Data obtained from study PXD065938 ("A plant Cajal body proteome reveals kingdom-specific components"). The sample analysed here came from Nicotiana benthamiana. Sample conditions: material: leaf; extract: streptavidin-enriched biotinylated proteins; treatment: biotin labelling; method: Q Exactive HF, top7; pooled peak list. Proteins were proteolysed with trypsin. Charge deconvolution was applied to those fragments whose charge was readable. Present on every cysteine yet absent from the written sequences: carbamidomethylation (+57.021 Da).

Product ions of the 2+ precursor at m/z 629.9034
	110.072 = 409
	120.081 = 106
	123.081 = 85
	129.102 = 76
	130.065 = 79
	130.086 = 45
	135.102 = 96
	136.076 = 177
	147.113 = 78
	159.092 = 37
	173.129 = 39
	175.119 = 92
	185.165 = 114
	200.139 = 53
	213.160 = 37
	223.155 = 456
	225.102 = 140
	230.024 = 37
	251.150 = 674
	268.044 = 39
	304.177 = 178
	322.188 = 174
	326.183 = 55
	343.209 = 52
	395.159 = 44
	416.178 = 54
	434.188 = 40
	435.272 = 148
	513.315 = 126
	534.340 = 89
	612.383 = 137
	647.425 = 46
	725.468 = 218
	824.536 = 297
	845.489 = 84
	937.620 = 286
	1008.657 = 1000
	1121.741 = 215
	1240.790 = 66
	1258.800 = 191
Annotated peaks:
ion	m/z
immonium H	110.072
y1	175.119
int IV-CO	185.165
int IV	213.160
a2	223.155
b2	251.150
b3-H2O	304.177
b3	322.188
y3-NH3	326.183
y3	343.209
b4	435.272
y5	513.315
b5	534.340
y6	612.383
b6	647.425
y7	725.468
y8	824.536
y9	937.620
y10	1008.657
y11	1121.741
parent	1258.800
Best match: HLAIVLVGLPAR - firm, 99%
Theoretical neutral mass: 1257.7921 Da
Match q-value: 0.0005
Precursor neutral mass: 1257.792 Da
Stretches of unproven order: G8-L9, P10-A11